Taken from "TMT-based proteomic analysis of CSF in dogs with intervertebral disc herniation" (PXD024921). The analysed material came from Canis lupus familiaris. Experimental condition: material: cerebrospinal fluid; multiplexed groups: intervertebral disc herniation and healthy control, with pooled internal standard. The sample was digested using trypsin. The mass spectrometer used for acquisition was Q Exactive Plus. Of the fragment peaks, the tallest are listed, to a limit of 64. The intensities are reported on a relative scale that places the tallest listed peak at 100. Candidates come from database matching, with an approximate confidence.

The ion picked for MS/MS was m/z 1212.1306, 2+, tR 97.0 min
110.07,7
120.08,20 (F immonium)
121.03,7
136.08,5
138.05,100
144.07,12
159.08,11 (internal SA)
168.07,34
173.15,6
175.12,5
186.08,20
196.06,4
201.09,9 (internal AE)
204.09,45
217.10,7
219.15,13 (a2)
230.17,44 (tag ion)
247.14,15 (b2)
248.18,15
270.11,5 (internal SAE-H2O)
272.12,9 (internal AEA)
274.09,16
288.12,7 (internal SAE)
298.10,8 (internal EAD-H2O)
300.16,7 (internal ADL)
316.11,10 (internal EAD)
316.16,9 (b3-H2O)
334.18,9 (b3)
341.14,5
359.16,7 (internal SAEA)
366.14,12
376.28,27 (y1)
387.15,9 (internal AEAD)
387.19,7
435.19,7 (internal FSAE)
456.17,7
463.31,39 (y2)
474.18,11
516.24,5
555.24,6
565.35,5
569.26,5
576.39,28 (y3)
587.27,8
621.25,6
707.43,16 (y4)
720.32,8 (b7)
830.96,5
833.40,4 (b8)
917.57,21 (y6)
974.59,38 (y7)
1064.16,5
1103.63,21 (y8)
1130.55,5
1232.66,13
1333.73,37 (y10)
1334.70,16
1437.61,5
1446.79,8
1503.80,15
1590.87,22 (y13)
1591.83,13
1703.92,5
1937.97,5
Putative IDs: {"VFSAEADLSGITEEGPLMLSK(tmt)": "99%"}
Mods: a TMT 6/10/11-plex tag on K21
Intensity explained: 50%